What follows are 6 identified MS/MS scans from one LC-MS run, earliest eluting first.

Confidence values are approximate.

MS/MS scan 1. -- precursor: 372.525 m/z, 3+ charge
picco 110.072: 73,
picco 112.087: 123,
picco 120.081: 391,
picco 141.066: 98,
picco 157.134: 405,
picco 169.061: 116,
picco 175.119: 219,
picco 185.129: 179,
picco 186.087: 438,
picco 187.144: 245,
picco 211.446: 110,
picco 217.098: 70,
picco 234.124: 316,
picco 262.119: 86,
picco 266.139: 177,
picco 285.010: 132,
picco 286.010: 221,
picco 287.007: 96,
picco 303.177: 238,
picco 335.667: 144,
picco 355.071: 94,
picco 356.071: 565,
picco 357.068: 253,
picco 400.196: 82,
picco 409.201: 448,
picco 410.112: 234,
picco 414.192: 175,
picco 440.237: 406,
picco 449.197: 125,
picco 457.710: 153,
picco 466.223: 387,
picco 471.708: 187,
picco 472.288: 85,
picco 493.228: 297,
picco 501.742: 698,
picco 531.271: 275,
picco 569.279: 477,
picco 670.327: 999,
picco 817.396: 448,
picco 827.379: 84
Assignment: IANFTEHQR - 99%
Formula: C48H74N16O15; Monoisotopic mass: 1114.5520 Da; Precursor neutral mass: 1114.553 Da
Explained peaks:
- immonium H, 110.072
- immonium R-17, 112.087
- immonium F, 120.081
- a2, 157.134
- y1, 175.119
- b2, 185.129
- int AN, 186.087
- int NF-28, 234.124
- int NF, 262.119
- y2, 303.177
- y5^2, 335.667
- y6-18^2, 400.196
- y6^2, 409.201
- y3, 440.237
- y7-17^2, 457.710
- y7^2, 466.223
- y8-17^2, 493.228
- y8^2, 501.742
- y4, 569.279
- y5, 670.327
- y6, 817.396

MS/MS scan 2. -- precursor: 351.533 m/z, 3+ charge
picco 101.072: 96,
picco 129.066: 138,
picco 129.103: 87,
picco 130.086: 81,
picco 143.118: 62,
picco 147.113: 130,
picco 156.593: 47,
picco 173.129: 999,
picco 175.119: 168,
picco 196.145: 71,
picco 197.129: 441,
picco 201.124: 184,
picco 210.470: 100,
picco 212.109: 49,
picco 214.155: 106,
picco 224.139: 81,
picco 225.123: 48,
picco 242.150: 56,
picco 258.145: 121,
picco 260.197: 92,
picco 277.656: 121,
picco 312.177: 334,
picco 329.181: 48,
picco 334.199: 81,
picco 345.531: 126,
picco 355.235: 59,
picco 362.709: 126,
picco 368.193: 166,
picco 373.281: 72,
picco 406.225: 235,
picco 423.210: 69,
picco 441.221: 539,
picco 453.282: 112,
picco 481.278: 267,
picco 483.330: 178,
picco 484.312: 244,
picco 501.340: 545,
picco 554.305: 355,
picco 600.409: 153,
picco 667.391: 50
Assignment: QISGLIEHR - 99%
Formula: C45H77N15O14; Monoisotopic mass: 1051.5774 Da; Precursor neutral mass: 1051.577 Da
Explained peaks:
- a1, 101.072
- y2^2, 156.593
- int IS-28, 173.129
- y1, 175.119
- int IS, 201.124
- y3-18^2, 212.109
- a2, 214.155
- b2-18, 224.139
- b2-17, 225.123
- b2, 242.150
- int ISG, 258.145
- y4^2, 277.656
- y2, 312.177
- b3, 329.181
- y5^2, 334.199
- precursor-18^3, 345.531
- y6^2, 362.709
- b4-18, 368.193
- y7^2, 406.225
- y3-18, 423.210
- y3, 441.221
- b5-18, 481.278
- y4, 554.305
- y5, 667.391

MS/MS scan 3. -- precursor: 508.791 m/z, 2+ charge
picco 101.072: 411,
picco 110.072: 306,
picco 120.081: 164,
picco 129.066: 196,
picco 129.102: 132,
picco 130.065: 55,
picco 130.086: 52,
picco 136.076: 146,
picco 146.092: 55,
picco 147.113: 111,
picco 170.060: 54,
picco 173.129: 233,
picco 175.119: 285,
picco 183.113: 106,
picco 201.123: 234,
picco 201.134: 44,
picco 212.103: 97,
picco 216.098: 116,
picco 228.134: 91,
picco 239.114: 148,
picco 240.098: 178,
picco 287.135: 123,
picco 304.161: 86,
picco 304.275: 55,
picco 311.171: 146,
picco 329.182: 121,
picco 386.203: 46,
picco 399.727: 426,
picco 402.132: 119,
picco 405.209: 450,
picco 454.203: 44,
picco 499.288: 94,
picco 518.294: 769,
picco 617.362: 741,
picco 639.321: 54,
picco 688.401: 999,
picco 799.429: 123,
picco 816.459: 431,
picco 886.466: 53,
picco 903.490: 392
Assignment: LSQAVITER - 99%
Formula: C43H77N13O15; Monoisotopic mass: 1015.5662 Da; Precursor neutral mass: 1015.567 Da
Explained peaks:
- immonium Q, 101.072
- a2, 173.129
- y1, 175.119
- b2-18, 183.113
- b2, 201.123
- int SQ, 216.098
- y2-17, 287.135
- y2, 304.161
- b3-18, 311.171
- b3, 329.182
- int SQAV, 386.203
- y7-18^2, 399.727
- y3, 405.209
- b5, 499.288
- y4, 518.294
- y5, 617.362
- y6, 688.401
- y7-17, 799.429
- y7, 816.459
- y8-17, 886.466
- y8, 903.490

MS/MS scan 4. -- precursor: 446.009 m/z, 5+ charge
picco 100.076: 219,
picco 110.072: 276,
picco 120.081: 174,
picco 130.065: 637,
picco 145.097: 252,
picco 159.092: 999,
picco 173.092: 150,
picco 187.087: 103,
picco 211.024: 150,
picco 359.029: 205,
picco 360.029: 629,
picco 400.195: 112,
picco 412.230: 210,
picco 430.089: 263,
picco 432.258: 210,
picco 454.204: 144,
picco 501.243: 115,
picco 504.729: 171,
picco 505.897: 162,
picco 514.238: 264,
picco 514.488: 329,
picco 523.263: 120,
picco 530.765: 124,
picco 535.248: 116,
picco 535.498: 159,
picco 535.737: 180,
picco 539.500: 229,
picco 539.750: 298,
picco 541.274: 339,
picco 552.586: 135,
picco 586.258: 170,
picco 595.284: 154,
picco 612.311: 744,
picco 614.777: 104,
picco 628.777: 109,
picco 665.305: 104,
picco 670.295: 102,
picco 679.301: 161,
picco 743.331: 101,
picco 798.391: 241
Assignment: ATNREPSAHDYWWAEHQK - 90%
Formula: C99H136N30O30; Monoisotopic mass: 2225.0039 Da; Precursor neutral mass: 2225.009 Da
Explained peaks:
- immonium H, 110.072
- a2, 145.097
- immonium W, 159.092
- b2, 173.092
- int NRE, 400.195
- y3, 412.230
- int TNRE, 501.243
- y4-18, 523.263
- y4, 541.274
- y5-17, 595.284
- y5, 612.311
- y6, 798.391

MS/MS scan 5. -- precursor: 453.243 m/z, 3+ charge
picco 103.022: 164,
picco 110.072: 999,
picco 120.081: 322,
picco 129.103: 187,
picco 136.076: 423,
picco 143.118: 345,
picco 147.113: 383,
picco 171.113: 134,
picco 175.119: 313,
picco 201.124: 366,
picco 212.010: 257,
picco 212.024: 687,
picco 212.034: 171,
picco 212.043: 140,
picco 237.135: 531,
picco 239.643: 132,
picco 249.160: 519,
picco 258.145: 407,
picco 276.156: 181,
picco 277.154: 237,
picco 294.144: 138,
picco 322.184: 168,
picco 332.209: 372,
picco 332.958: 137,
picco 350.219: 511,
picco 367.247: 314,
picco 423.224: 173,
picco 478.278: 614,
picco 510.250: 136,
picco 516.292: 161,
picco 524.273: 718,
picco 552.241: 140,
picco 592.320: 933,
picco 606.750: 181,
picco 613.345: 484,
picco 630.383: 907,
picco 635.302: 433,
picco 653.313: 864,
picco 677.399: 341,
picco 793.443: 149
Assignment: HVLQNLETFEK - 99%
Formula: C61H96N16O19; Monoisotopic mass: 1356.7038 Da; Precursor neutral mass: 1356.707 Da
Explained peaks:
- immonium H, 110.072
- immonium F, 120.081
- y1-18, 129.103
- y1, 147.113
- b2, 237.135
- b4^2, 239.643
- y2-18, 258.145
- y2, 276.156
- b3-18, 332.209
- b3, 350.219
- y3, 423.224
- b4, 478.278
- y4, 524.273
- b5, 592.320
- y5-18, 635.302
- y5, 653.313

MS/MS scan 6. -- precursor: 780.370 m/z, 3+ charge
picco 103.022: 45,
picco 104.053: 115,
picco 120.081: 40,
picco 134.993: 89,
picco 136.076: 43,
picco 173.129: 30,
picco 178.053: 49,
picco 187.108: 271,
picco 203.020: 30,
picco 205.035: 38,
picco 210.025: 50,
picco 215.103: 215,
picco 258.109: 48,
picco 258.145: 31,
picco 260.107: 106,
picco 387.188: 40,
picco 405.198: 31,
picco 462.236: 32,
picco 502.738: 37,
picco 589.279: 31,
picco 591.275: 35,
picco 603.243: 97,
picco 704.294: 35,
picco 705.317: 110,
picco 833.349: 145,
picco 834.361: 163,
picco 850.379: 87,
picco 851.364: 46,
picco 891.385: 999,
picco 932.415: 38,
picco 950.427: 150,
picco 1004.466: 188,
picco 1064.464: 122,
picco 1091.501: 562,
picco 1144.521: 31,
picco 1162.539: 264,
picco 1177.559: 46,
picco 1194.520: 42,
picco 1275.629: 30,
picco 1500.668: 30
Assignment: DVMQETFVNLASIGENWEEK - 99%
Formula: C102H155N25O36S; Monoisotopic mass: 2338.0787 Da; Precursor neutral mass: 2338.088 Da
Explained peaks:
- immonium M, 104.053
- immonium F, 120.081
- a2, 187.108
- b2, 215.103
- int QE, 258.109
- y2-18, 258.145
- int MQ, 260.107
- y3-18, 387.188
- y3, 405.198
- int TFVN, 462.236
- y8^2, 502.738
- y4, 591.275
- b5, 603.243
- b6, 704.294
- y5, 705.317
- b7-18, 833.349
- y6, 834.361
- b7, 851.364
- y7, 891.385
- b8-18, 932.415
- b8, 950.427
- y8, 1004.466
- b9, 1064.464
- y9, 1091.501
- y10-18, 1144.521
- y10, 1162.539
- b10, 1177.559
- y11, 1275.629

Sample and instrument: Organism(s): Homo sapiens. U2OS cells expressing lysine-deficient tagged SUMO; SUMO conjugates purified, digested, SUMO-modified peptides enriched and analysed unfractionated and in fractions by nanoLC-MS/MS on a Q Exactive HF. Experimental condition: strain: U2OS; material: cells; method: Q Exactive HF; fraction: F3. Proteolytic enzyme: trypsin. The fragments were produced by HCD.